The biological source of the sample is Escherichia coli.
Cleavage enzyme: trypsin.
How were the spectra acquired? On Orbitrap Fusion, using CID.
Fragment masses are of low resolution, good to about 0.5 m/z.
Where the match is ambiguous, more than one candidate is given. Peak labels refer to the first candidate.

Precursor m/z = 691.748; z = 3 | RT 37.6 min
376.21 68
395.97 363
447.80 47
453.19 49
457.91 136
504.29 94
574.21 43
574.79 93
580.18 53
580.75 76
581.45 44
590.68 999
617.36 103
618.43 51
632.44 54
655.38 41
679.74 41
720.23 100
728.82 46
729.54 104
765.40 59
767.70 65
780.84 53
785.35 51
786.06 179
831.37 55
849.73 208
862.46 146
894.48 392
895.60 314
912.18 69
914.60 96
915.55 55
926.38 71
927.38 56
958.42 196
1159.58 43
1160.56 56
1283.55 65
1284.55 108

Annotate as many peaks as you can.
376.21 is y1; 504.29 is y2; 617.36 is y3; 914.60 is y6; 457.91 is y6^2; 590.68 is y9^2; 655.38 is y10^2; 765.40 is b5; 894.48 is b6; 447.80 is b6^2; 1159.58 is b9; 728.82 is b12^2; 785.35 is b13^2; 849.73 is b14^2; 581.45 is y9-H2O^2; 720.23 is b12-H2O^2 or b12-NH3^2; 618.43 is y3 M+1; 915.55 is y6 M+1

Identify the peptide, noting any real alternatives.
(tmt)-HDLAVEPPAPTVLQK(tmt)
Estimated confidence: confident, 99%
Alternative assignments: -

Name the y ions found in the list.
y1, y2, y3, y6, y9 and y10.

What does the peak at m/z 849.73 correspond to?
That's b14^2 at m/z 849.73, in other words the first 14 residues (HDLAVEPPAPTVLQ), charge 2+.